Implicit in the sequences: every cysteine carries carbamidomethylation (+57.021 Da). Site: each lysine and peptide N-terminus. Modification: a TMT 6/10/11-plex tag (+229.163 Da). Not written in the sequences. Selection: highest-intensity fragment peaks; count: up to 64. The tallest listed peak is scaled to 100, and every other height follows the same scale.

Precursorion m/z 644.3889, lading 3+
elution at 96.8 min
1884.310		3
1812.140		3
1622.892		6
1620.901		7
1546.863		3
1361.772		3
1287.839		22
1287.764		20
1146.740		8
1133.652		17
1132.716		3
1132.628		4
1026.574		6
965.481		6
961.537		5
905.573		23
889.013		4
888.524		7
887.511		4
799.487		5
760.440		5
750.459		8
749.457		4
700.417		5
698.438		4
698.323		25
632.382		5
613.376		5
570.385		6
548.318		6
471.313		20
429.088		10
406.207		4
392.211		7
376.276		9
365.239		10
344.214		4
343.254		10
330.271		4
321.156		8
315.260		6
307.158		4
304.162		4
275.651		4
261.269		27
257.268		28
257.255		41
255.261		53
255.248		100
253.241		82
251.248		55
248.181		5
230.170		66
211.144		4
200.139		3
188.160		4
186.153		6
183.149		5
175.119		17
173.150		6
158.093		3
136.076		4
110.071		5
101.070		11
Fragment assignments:
* 175.119 = y1 +R
* 548.318 = y4 +PLY
* 905.573 = y5 +K
* 1361.772 = y9
* 343.254 = b1 +L
* 471.313 = b2 +Q
* 570.385 = b3 +V
* 698.438 = b4 +Q
* 1026.574 = b7 +NVD
* 158.093 = y1-NH3
* 321.156 = y2-NH3
* 315.260 = a1
* 101.070 = imm. Q
* 136.076 = imm. Y
* 230.170 = cleaved tag
Candidate peptides:
- LQVQNVDKPLYR | 90%
Mods: only the fixed ones
Formula: C82[13C]8H149N21[15N]2O23
Theoretical neutral mass: 1930.1406 Da
Precursor mass error: +2.2 ppm
Share of listed intensity explained: 22%
Cleavages seen: 7 of 11
Observed mass: 1930.145 Da

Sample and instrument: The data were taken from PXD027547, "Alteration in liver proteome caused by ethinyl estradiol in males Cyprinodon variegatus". The sample material stems from Cyprinodon variegatus. The study asks how the synthetic estrogen ethinyl estradiol changes the liver proteome of adult male sheepshead minnow. Fish were exposed to 100 ng/L ethinyl estradiol or a DMSO solvent control for 7 days. Five pools per treatment, each of three fish, were labelled in one TMT10-plex set and split into 8 fractions. Recorded for this sample: run type: fraction series; material: liver; sex: male; TMT mix: 5 ethinyl estradiol 100 ng/L pools and 5 solvent control (DMSO) pools; time: 7 days exposure. Proteolysis: trypsin. Measured on LTQ Orbitrap Elite.